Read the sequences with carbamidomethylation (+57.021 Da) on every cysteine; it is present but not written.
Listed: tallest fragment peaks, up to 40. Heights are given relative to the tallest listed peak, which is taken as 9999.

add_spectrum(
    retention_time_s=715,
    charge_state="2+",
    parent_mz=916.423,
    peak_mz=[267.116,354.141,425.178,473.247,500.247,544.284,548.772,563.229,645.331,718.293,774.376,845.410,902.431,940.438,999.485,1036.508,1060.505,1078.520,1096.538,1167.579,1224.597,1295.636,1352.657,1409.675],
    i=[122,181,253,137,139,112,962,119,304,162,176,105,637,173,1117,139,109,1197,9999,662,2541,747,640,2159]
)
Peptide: MYQGGAGAPPGAETAGPGSR
Assignment confidence: near certain
Mods: none
Formula: C76H118N24O27S
Matched intensity: 96%
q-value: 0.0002
Order taken from the database: M1-Q3, G16-R20
Explained peaks: 473.247: y5; 544.284: y6; 645.331: y7; 774.376: y8; 845.410: y9; 902.431: y10; 999.485: y11; 500.247: y11²⁺; 1096.538: y12; 548.772: y12²⁺; 1167.579: y13; 1224.597: y14; 1295.636: y15; 1352.657: y16; 1409.675: y17; 1078.520: y12-H2O; 718.293: b8-H2O; 267.116: a2

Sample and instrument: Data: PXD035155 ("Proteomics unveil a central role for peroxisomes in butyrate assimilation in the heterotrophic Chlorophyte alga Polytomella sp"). Sample origin: Polytomella sp. SAG 198.80. Conditions of this sample: strain: SAG 198.80; material: cells; medium: HBP medium with butyrate (1 gC/L); time: exponential growth phase. Peptides were produced with trypsin as the protease. Data were collected on Q Exactive HF.